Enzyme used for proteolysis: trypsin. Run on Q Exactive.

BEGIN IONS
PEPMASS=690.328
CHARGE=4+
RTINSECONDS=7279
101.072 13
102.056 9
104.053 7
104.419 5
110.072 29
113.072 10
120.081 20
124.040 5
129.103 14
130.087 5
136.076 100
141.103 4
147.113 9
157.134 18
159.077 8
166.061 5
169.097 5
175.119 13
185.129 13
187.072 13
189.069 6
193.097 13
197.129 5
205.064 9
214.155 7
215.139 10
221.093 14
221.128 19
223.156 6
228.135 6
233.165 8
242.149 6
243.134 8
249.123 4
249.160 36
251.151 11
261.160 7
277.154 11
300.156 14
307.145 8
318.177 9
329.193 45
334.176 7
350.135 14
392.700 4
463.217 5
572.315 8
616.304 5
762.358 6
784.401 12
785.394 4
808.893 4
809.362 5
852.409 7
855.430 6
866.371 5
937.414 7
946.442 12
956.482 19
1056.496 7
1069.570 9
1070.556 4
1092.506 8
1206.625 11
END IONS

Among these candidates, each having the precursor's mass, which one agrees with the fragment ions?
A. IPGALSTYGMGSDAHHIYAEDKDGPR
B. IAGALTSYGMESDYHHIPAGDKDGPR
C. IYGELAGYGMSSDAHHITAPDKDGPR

Choice C (IYGELAGYGMSSDAHHITAPDKDGPR).

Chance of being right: 99%
Peak identities: 175.119 -> y(1), 329.193 -> y(3), 572.315 -> y(5), 784.401 -> y(7), 392.700 -> y(7)^2, 855.430 -> y(8), 956.482 -> y(9), 1069.570 -> y(10), 1206.625 -> y(11), 808.893 -> y(15)^2, 852.409 -> y(16)^2, 946.442 -> y(18)^2, 277.154 -> b(2), 334.176 -> b(3), 463.217 -> b(4), 249.160 -> a(2), 141.103 -> int AP-28, 157.134 -> int LA-28, 159.077 -> int GE-28, 169.097 -> int AP, 185.129 -> int LA, 187.072 -> int GE, 189.069 -> int GM, 193.097 -> int YG-28, 197.129 -> int IT-18, 215.139 -> int IT, 221.093 -> int YG, 223.156 -> int HI-28, 242.149 -> int LAG, 243.134 -> int EL, 251.151 -> int HI, 300.156 -> int GEL, 350.135 -> int YGE, 102.056 -> imm E, 104.053 -> imm M, 110.072 -> imm H, 136.076 -> imm Y